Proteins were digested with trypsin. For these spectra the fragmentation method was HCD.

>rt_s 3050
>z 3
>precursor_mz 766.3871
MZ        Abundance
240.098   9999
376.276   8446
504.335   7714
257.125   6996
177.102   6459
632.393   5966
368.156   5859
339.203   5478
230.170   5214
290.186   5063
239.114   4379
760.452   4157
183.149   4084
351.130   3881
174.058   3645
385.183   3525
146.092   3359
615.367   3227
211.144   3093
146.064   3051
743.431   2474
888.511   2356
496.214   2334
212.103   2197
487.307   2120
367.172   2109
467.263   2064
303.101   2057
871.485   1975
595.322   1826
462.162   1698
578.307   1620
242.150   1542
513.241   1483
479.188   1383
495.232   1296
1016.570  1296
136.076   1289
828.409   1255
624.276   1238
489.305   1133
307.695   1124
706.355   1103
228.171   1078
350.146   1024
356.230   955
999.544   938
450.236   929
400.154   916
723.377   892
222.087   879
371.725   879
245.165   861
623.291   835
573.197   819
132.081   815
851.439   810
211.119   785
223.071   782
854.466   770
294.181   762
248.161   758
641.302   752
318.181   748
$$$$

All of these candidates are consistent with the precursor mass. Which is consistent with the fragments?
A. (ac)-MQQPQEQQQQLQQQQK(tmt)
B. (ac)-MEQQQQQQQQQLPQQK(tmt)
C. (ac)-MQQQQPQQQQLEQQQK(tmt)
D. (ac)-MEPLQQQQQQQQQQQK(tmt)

D, that is, (ac)-MEPLQQQQQQQQQQQK(tmt).

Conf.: confident, 99%
Identified fragments: 146.064: a1 | 174.058: b1 | 230.170: intact tag | 303.101: b2 | 339.203: internal-PLQ | 376.276: y1 | 385.183: internal-QQQ | 400.154: b3 | 467.263: internal-PLQQ | 487.307: y2-NH3 | 495.232: b4-H2O | 504.335: y2 | 513.241: b4 | 595.322: internal-PLQQQ | 615.367: y3-NH3 | 623.291: b5-H2O | 624.276: b5-NH3 | 632.393: y3 | 641.302: b5 | 723.377: internal-PLQQQQ | 743.431: y4-NH3 | 760.452: y4 | 871.485: y5-NH3 | 888.511: y5 | 999.544: y6-NH3 | 1016.570: y6